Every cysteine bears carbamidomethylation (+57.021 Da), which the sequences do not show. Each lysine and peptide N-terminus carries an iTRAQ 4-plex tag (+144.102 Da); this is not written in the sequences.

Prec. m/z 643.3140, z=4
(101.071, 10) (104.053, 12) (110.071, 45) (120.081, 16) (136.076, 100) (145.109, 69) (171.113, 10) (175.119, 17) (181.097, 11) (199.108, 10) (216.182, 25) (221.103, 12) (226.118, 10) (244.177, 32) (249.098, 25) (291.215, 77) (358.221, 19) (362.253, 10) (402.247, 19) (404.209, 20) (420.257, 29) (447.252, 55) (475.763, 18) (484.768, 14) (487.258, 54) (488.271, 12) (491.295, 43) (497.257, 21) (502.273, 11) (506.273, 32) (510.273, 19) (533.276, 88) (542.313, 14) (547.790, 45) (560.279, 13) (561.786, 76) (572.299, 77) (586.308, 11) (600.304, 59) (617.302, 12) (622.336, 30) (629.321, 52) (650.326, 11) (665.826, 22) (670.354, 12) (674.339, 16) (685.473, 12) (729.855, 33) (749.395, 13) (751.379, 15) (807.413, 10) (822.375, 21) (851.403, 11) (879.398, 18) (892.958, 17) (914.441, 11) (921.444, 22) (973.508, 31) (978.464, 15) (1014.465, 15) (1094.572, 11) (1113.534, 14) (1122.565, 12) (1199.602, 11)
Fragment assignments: 101.071 imm. Q, 104.053 imm. M, 136.076 imm. Y, 145.109 cleaved tag, 291.215 y1, 402.247 y2-H2O, 420.257 y2, 487.258 b7^2, 491.295 y3, 600.304 b9^2, 622.336 y4, 665.826 b10^2, 729.855 b11^2, 751.379 y5, 914.441 y6, 973.508 b7, 1199.602 b9
Sequence: LDTLRDDPEMQPTYEMAEK (firm, 99%)
PTMs: only the fixed ones
Monoisotopic mass: 2569.2284 Da
Precursor mass error: -0.6 ppm
From protein: Radial spoke head protein 6 homolog A (Rsph6a, Q8CDR2)
Observed mass: 2569.227 Da
Order taken from the database: L1-D7, P8-E9, P12-T13

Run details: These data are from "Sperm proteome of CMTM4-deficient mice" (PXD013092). Origin (species): Mus musculus. For digestion, trypsin was used. MS used: Q Exactive.